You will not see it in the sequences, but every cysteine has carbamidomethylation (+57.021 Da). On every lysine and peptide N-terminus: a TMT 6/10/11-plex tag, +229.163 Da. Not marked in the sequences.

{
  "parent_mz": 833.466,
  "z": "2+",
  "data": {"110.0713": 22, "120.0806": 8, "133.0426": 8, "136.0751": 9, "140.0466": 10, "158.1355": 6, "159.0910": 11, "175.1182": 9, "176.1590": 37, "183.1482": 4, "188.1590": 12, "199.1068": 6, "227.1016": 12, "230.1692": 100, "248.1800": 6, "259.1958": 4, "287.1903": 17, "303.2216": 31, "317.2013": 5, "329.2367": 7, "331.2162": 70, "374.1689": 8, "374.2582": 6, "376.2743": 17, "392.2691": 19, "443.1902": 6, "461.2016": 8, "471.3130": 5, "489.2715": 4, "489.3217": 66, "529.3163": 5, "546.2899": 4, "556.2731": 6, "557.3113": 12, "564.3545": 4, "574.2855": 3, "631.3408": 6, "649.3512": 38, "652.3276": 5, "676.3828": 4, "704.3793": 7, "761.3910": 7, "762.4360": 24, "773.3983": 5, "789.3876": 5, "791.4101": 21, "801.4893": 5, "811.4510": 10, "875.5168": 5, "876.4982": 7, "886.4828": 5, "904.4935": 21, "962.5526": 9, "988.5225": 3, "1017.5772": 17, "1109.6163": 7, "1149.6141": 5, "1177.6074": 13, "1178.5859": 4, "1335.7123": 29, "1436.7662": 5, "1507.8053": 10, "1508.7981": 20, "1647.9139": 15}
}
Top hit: TPEFSIICP(+15.99)K (high, 90%)
Calculated mass: 1664.9213 Da
Bonds covered: 8 of 9
Order not fixed by the main ion series: P2-E3
Explained peaks: 120.08 = imm. F; 133.04 = imm. C(cam); 199.11 = int(PE-CO); 227.10 = int(PE); 230.17 = whole tag; 303.22 = a1; 331.22 = b1; 374.17 = int(PEF); 376.27 = y1; 461.20 = int(PEFS); 471.31 = y2-H2O; 489.32 = y2; 529.32 = a3; 557.31 = b3; 574.29 = int(PEFSI); 631.34 = y3-H2O; 649.35 = y3; 676.38 = a4; 704.38 = b4; 762.44 = y4; 773.40 = b5-H2O; 791.41 = b5; 875.52 = y5; 876.50 = a6; 886.48 = b6-H2O; 904.49 = b6; 962.55 = y6; 1017.58 = b7; 1109.62 = y7; 1149.61 = a8; 1177.61 = b8; 1335.71 = y9

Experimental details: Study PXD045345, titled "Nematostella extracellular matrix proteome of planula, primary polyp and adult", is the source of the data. organism=Nematostella vectensis. Sample conditions: material: decellularized mesoglea (extracellular matrix). Cleaved with trypsin. Recorded on Q Exactive.